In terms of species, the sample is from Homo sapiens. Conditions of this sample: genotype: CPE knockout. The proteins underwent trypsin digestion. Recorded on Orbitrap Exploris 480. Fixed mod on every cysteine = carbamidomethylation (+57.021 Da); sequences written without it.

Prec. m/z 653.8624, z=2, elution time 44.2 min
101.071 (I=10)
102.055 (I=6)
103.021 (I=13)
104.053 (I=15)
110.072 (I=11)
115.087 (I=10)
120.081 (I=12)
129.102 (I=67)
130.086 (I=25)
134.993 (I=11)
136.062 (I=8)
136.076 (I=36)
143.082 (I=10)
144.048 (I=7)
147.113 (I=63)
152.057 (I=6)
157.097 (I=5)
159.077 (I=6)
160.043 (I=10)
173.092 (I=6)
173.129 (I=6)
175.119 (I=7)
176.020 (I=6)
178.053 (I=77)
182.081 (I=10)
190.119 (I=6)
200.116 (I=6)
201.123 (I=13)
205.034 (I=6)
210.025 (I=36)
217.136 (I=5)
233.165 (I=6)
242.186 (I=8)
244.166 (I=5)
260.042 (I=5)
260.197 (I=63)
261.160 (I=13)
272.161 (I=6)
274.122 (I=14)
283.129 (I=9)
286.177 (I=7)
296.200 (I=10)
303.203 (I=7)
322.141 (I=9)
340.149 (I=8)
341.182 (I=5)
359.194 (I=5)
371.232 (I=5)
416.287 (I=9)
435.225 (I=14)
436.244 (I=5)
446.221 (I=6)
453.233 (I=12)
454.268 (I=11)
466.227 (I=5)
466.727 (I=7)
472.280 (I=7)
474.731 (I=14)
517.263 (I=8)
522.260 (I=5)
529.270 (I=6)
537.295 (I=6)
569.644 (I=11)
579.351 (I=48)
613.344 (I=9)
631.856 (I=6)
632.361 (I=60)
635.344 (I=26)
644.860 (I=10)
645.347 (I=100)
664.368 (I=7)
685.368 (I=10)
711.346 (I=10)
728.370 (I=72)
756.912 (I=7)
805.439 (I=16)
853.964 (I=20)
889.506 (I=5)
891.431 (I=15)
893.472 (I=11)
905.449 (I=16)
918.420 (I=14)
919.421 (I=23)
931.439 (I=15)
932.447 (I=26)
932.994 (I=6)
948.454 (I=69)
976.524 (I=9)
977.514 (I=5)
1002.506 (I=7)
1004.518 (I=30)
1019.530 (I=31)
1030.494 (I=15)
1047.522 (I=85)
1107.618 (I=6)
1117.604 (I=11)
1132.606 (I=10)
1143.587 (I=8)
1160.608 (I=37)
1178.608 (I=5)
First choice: (+43.01)-RTIAQDYGVLK - 0.65
Precursor neutral mass: 1305.710 Da
Annotated peaks:
- y1, 147.113
- y2, 260.197
- y4, 416.287
- y5, 579.351
- y8, 893.472
- b1, 200.116
- b5, 613.344
- b6, 728.370
- b7, 891.431
- b7 2+, 446.221
- b8, 948.454
- b8 2+, 474.731
- b9, 1047.522
- b10, 1160.608
- y1-H2O, 129.102
- y1-NH3, 130.086
- y2-H2O, 242.186
- b6-NH3, 711.346
- b9-NH3, 1030.494
- b10-NH3, 1143.587
- a9, 1019.530
- a10, 1132.606
- precursor-H2O 2+, 644.860
- precursor-NH3 2+, 645.347
- int. GV, 157.097
- int. TIA, 286.177
- imm. Q, 101.071
- imm. Y, 136.076